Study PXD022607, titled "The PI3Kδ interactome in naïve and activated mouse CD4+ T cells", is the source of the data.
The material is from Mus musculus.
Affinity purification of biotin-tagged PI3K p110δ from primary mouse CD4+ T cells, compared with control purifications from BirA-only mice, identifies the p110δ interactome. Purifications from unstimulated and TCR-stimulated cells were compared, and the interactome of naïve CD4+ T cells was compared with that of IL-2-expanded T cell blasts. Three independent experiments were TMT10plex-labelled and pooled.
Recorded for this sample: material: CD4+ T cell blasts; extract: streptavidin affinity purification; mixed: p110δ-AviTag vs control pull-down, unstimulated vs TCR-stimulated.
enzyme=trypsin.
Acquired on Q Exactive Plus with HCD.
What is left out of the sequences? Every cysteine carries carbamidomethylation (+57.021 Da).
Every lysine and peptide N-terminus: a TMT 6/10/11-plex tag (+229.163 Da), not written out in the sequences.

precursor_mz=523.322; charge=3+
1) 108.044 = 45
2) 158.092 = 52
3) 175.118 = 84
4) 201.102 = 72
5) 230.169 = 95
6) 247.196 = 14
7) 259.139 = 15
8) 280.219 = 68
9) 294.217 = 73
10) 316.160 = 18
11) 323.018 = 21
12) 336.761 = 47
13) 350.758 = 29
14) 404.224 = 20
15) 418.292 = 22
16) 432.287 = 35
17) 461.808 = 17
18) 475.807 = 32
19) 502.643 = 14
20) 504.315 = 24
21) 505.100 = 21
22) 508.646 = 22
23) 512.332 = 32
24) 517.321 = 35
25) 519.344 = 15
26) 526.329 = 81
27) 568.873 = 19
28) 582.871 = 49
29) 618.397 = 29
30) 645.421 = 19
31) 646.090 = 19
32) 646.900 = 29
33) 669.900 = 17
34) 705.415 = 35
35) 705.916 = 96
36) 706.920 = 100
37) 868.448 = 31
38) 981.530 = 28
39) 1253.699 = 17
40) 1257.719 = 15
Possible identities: {"KIYSTLAGTR": "99%"}
Mods: only the fixed ones; Molecular formula: C65[13C]8H124N16[15N]2O19; Share of listed intensity explained: 47%; Bond coverage: 8 of 9; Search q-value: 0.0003; Taxon: Mus musculus
Ions assigned: 230.169 whole tag; 175.118 y1; 526.329 b5++; 294.217 b1++; 158.092 y1-NH3; 582.871 b6++; 432.287 b3++; 517.321 precursor-H2O+++; 475.807 b4++; 868.448 y8; 646.900 b8++; 350.758 b2++; 981.530 y9; 404.224 y4; 316.160 y3-NH3; 259.139 y2-NH3